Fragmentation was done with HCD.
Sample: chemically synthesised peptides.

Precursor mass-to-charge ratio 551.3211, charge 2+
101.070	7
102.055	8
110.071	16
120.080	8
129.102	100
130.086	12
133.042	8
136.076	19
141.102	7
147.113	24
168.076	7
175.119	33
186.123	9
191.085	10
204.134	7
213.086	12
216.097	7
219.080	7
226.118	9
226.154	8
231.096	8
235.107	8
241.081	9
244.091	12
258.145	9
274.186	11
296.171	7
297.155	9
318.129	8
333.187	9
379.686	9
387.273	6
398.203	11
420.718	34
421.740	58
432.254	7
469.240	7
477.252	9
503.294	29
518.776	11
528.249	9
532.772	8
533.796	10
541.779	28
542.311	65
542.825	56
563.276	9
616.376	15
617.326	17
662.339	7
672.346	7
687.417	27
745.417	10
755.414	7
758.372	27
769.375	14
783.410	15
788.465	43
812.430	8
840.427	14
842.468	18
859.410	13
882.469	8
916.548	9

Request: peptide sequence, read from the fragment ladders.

With a charge of 2+, the precursor at m/z 551.3211 amounts to 1100.628 Da as a neutral molecule.

y-ion series, C-terminus onward, starting at 19.018 (water plus a proton):
y1 175.119: +156.101 = R
y3 333.187: +158.068 = tentatively A + S, or G + T, order unknown
y4 432.254: +99.067 = V
y5 503.294: +71.040 = A
y6 616.376: +113.082 = L/I
y7 687.417: +71.041 = A
y8 788.465: +101.048 = T
y9 916.548: +128.083 = K
Remaining mass between the last y ion and MH+: 185.09 = tentatively A + N, or G + Q, order unknown

These steps get as far as <185.09>KTALAV<158.068>R, leaving the gaps open. Leu and Ile weigh the same, so both are written L.

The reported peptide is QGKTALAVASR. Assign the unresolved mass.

- QG: calculated 185.080, observed 185.09
- AS: calculated 158.069, observed 158.068
Peptide mass: 1100.630 Da (calculated).

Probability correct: 0.99
Interpreted peaks: 101.070 a1 | 168.076 b2-H2O | 175.119 y1 | 258.145 internal VAS | 296.171 b3-H2O | 297.155 b3-NH3 | 333.187 y3 | 398.203 b4-NH3 | 432.254 y4 | 469.240 b5-NH3 | 503.294 y5 | 542.311 p-H2O^2 | 616.376 y6 | 687.417 y7 | 788.465 y8 | 916.548 y9